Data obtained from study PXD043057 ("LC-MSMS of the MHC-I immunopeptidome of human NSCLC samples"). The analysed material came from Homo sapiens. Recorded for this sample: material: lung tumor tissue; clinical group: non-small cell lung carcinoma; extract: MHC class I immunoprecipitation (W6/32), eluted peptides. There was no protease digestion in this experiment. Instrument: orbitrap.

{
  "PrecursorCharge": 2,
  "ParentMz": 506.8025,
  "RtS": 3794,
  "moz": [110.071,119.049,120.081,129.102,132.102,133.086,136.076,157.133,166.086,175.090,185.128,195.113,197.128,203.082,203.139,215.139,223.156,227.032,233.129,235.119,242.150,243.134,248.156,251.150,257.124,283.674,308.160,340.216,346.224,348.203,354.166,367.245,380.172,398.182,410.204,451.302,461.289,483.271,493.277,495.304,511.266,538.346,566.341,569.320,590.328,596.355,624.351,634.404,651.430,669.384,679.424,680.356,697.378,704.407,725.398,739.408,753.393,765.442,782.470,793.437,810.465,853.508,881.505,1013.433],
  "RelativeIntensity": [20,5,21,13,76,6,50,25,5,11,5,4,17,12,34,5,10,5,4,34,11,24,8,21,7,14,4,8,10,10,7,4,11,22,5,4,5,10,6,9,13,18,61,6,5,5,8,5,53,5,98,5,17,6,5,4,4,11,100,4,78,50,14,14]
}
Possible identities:
#1 RPIQALMAI	99%
PTMs: none
Calculated monoisotopic mass: 1011.5899 Da
Mass error: +0.5 ppm
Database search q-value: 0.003
Protein: ER membrane protein complex subunit 4 (EMC4, Q5J8M3)
Taxon: Homo sapiens
Observed mass: 1011.590 Da
Ions assigned: 132.102 y1; 185.128 y2-18; 203.139 y2; 248.156 b4(2+); 283.674 b5(2+); 340.216 b6(2+); 367.245 b3; 495.304 b4; 538.346 a5; 566.341 b5; 651.430 a6; 679.424 b6; 782.470 a7; 793.437 b7-17; 810.465 b7; 853.508 a8; 881.505 b8